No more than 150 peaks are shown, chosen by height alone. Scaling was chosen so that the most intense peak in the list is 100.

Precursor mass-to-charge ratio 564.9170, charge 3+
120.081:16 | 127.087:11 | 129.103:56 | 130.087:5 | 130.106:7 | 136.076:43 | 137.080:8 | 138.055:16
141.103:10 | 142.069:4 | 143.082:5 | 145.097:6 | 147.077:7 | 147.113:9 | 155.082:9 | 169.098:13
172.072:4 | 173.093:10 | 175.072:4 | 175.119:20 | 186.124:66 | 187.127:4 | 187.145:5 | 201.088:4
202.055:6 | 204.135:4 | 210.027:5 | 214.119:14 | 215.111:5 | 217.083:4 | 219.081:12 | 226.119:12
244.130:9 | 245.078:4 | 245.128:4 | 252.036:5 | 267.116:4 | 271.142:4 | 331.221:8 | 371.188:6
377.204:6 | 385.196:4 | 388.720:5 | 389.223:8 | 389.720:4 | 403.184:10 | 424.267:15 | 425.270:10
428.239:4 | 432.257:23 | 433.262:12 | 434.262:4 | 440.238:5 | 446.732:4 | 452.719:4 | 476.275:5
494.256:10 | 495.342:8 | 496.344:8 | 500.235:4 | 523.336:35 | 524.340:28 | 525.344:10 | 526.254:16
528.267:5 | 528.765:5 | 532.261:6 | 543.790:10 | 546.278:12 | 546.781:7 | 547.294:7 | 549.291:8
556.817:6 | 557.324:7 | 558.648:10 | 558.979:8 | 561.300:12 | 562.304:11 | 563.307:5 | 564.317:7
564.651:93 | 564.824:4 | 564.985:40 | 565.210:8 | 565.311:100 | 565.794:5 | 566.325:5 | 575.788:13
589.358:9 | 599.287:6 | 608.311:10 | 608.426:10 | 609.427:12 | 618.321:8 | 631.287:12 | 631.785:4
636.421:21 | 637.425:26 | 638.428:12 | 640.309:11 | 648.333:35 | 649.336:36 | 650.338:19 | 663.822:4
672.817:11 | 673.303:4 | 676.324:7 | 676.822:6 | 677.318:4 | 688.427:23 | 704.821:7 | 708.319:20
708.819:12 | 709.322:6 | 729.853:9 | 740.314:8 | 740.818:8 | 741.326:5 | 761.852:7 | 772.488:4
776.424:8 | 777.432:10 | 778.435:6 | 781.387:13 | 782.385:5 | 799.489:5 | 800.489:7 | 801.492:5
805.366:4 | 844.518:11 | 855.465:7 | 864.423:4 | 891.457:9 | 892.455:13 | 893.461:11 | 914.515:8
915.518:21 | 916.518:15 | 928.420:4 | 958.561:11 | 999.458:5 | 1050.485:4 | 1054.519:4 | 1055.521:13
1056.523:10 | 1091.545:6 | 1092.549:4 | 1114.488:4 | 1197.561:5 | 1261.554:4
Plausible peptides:
1) NVAM[+15.9949]FDAM[+15.9949]YADREK	99%
Mods: oxidation on M4 and oxidation on M8
Molecular formula: C71H109N19O25S2
Matched intensity: 24%
Bonds covered: 9 of 13
Source protein: Serine/threonine-protein phosphatase (PP, D8LS29)
Observed mass: 1691.729 Da
Order taken from the database: N1-V2, A3-M4, A10-D11, R12-E13
Peaks accounted for: 147.113 y1; 432.257 y3; 618.321 y5; 781.387 y6; 928.420 y7; 999.458 y8; 500.235 y8++; 1114.488 y9; 1261.554 y10; 631.287 y10++; 740.314 y12++; 214.119 b2; 129.103 y1-H2O; 130.087 y1-NH3; 864.423 y7-CH4SO; 1050.485 y9-CH4SO; 1197.561 y10-CH4SO; 708.319 y12-CH4SO++; 186.124 a2; 120.081 imm(F); 136.076 imm(Y); 130.106 y1-H2O iso1; 137.080 imm(Y) iso1; 187.127 a2 iso1; 433.262 y3 iso1; 434.262 y3 iso2; 631.785 y10++ iso1; 708.819 y12-CH4SO++ iso1; 709.322 y12-CH4SO++ iso2; 740.818 y12++ iso1; 741.326 y12++ iso2; 782.385 y6 iso1
Apparently also in the isolation window: RGPLVIYDKSEGISR (3+), giving 175.119 y1; 424.267 b4; 523.336 b5; 561.300 y5; 636.421 b6; 648.333 y6; 776.424 y7; 799.489 b7; 891.457 y8; 914.515 b8; 1054.519 y9

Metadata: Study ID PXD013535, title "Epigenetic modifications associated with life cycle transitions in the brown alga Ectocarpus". Taxon: Ectocarpus siliculosus. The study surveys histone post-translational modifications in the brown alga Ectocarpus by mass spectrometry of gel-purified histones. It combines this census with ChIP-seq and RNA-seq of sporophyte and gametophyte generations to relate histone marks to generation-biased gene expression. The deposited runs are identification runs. Sample conditions: strain: Ec32; material: histones from isolated nuclei; extract: acid-extracted histones, SDS-PAGE gel band, protease digest. The protease here was trypsin. Data were collected with HCD fragmentation on Q Exactive HF-X.